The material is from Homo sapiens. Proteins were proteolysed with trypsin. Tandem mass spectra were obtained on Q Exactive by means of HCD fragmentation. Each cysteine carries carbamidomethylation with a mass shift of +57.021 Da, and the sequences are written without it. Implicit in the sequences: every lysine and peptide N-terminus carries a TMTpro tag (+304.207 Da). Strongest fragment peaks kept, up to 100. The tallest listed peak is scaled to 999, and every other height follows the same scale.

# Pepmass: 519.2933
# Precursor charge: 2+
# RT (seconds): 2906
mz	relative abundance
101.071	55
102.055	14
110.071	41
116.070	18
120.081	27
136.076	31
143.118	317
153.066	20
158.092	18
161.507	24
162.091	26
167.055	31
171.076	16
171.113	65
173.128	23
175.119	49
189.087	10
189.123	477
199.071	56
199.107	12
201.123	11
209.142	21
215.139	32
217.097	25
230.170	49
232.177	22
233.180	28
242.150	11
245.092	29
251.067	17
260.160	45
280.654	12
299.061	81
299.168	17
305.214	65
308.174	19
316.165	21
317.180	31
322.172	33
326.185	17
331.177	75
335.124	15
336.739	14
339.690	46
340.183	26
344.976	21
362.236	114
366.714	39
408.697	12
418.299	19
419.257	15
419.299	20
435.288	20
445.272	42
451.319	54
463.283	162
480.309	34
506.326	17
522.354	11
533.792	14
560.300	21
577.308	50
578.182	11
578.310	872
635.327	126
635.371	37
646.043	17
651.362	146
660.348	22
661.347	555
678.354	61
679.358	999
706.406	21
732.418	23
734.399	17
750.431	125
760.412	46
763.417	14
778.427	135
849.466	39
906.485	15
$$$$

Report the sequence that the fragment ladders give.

The precursor m/z of 519.2933 at charge 2+ translates to a neutral mass of 1036.572 Da.

The b ladder begins at 1.007 (a proton) and is read from the N-terminus:
b1 362.236: +361.229 = G with the terminal +304.21
b2 463.283: +101.047 = T
b3 578.310: +115.027 = D
b4 679.358: +101.048 = T
b5 778.427: +99.069 = V
b6 849.466: +71.039 = A
b7 906.485: +57.019 = G
MH+ less water exceeds the last b ion by 113.08, corresponding to L/I

The peptide matched here is GTDTVAGL; its mass is calculated as 1036.573 Da. Note that the steps do not separate L from I.

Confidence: 0.99
Assignments:
- y2-H2O, 171.113
- internal TV-CO, 173.128
- y2, 189.123
- internal TV, 201.123
- y3-H2O, 242.150
- y3, 260.160
- tag ion, 305.214
- b1, 362.236
- a2, 435.288
- b2-H2O, 445.272
- b2, 463.283
- b3-H2O, 560.300
- b3, 578.310
- a4, 651.362
- b4-H2O, 661.347
- b4, 679.358
- a5, 750.431
- b5-H2O, 760.412
- b5, 778.427
- b6, 849.466
- b7, 906.485